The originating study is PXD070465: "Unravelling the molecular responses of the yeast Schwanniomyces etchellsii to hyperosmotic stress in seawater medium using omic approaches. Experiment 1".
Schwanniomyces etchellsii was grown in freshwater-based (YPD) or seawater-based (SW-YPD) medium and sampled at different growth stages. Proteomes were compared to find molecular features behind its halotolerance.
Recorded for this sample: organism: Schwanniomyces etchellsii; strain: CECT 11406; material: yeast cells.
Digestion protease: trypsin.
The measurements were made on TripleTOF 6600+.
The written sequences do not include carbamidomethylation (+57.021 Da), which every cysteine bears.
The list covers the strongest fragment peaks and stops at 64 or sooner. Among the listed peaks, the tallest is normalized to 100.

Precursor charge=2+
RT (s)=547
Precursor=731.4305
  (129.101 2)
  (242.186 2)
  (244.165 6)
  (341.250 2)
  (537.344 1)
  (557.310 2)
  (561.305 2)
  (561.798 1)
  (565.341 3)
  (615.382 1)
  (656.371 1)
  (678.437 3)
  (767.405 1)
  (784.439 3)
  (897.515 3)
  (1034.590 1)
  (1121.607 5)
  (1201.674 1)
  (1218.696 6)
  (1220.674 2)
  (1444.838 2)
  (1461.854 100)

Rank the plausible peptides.
LKVSHIQVNQAPK [0.99]

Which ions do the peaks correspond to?
1461.854  parent
1218.696  b(11)
244.165  y(2)
1121.607  y(10)
678.437  b(6)
784.439  y(7)
565.341  b(5)
897.515  y(8)
129.101  y(1)-H2O
242.186  b(2)
341.250  b(3)
1220.674  y(11)
557.310  y(5)
561.305  y(10)^2
1034.590  y(9)
1201.674  b(11)-NH3
656.371  y(6)
767.405  y(7)-NH3

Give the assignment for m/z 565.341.
It is b(5) at m/z 565.341: the first 5 residues (LKVSH), charge 1+.

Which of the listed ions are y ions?
y2, y5, y6, y7, y8, y9, y10 and y11.